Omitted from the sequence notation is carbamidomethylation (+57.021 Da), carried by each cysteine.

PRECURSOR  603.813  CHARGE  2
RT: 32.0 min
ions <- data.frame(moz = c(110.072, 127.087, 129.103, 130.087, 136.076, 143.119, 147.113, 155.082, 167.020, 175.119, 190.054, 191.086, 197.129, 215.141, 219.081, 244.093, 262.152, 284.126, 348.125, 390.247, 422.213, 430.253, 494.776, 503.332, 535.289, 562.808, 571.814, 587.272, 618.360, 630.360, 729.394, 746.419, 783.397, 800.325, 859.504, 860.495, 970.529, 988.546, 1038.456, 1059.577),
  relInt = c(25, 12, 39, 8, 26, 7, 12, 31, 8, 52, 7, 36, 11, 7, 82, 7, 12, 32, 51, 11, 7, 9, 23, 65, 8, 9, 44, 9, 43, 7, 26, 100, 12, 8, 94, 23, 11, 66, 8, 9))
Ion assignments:
- 175.12: y1+ +R
- 262.15: y2+ +S
- 390.25: y3+ +K
- 503.33: y4+ +L
- 618.36: y5+ +D
- 746.42: y6+ +Q
- 859.50: y7+ +I
- 430.25: y7++
- 988.55: y8+ +E
- 494.78: y8++
- 1059.58: y9+ +A
- 219.08: b2+ +M[+15.9949]A
- 348.13: b3+ +E
- 729.39: y6-NH3+
- 970.53: y8-H2O+
- 155.08: b2-CH4SO+
- 284.13: b3-CH4SO+
- 191.09: a2+
- 571.81: parent-CH4SO++
- 244.09: internal QD
ID: M[+15.9949]AEIQDLKSR, 0.99
Formula: C49H87N15O18S
Intensity explained: 76%
Backbone bonds with an ion: 9 of 9
From protein: THO complex subunit 5 (THOC5, Q13769)
Organism: Homo sapiens
Observed mass: 1205.611 Da

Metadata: Species: Homo sapiens. The experiment used HCD for fragmentation.